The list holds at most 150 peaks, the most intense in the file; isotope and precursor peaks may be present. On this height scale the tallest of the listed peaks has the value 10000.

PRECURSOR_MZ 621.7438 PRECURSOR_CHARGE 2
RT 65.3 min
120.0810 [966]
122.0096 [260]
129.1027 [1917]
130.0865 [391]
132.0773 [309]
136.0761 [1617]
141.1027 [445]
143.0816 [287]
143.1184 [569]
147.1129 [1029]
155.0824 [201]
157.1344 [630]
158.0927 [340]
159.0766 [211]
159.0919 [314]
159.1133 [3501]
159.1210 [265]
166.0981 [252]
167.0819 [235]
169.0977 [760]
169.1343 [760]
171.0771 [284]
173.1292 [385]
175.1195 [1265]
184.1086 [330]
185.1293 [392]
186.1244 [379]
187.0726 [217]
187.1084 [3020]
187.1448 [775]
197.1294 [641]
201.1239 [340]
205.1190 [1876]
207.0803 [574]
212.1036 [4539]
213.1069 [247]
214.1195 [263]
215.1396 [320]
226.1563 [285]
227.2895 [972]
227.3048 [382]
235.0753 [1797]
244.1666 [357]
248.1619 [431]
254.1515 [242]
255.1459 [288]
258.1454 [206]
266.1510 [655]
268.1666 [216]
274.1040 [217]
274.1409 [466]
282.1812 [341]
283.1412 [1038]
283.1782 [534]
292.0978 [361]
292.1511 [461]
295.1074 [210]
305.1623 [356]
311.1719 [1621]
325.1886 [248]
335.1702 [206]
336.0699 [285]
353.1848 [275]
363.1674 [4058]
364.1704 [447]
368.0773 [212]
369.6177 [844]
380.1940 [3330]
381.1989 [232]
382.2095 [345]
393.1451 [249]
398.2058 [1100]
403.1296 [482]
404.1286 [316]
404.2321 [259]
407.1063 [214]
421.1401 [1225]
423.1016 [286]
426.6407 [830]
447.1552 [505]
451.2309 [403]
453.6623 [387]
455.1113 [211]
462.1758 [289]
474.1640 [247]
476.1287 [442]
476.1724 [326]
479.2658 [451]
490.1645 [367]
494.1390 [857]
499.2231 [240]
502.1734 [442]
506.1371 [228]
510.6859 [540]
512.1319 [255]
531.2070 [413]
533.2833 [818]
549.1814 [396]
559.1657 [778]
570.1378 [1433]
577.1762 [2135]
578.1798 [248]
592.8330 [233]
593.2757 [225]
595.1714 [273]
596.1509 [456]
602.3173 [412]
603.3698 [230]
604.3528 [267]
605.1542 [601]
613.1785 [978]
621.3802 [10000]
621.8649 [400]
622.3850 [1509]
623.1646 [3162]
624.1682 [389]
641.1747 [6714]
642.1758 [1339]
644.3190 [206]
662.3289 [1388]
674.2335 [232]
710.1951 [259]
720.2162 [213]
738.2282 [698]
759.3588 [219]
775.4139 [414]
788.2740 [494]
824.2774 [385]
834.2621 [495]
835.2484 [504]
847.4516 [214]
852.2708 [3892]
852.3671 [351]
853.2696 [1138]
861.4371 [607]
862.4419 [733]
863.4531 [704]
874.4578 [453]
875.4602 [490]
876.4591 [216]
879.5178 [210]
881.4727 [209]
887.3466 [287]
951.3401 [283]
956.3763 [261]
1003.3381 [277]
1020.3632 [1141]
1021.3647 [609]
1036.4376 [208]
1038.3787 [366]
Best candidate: M(+15.99)SGEC(+45.99)APNVSVS, 0.99
Modified residues: oxidation on M1 and methylthio (MMTS) blocking on C5
Elemental formula: C47H79N13O20S3
Monoisotopic mass: 1241.4726 Da
Precursor mass error: +0.3 ppm
Bonds covered: 9 of 11
Protein match: Keratin, type II cytoskeletal 1 (KRT1, P04264)
Precursor neutral mass: 1241.473 Da
Specificity: one end was not made by the enzyme
Order not fixed by the main ion series: M1-S2, V11-S12
Fragment assignments: 171.0771 = b2-CH4SO, 187.1084 = y2-H2O, 205.1190 = y2, 207.0803 = a2, 235.0753 = b2, 274.1040 = int(SGE), 274.1409 = y3-H2O, 283.1412 = int(APN), 292.0978 = b3, 292.1511 = y3, 311.1719 = int(PNV), 336.0699 = int(GEC(+45.99)), 382.2095 = int(APNV), 393.1451 = a4, 398.2058 = int(PNVS), 403.1296 = b4-H2O, 407.1063 = int(GEC(+45.99)A), 421.1401 = b4, 423.1016 = int(SGEC(+45.99)), 506.1371 = b5-CH4SO, 570.1378 = b5, 577.1762 = b6-CH4SO, 578.1798 = b6-CH4SO+i, 602.3173 = y6, 613.1785 = a6, 641.1747 = b6, 642.1758 = b6+i, 674.2335 = b7-CH4SO, 720.2162 = b7-H2O, 738.2282 = b7, 788.2740 = b8-CH4SO, 824.2774 = a8, 834.2621 = b8-H2O, 835.2484 = b8-NH3, 852.2708 = b8, 853.2696 = b8+i, 887.3466 = b9-CH4SO, 951.3401 = b9, 1020.3632 = b10-H2O, 1021.3647 = b10-H2O+i, 1038.3787 = b10

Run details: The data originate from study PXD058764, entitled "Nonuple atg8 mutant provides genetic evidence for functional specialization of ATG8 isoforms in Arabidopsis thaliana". Taxonomy: Arabidopsis thaliana. The digest was prepared with trypsin. The fragmentation method was HCD, and the measurements were made on Orbitrap Exploris 480.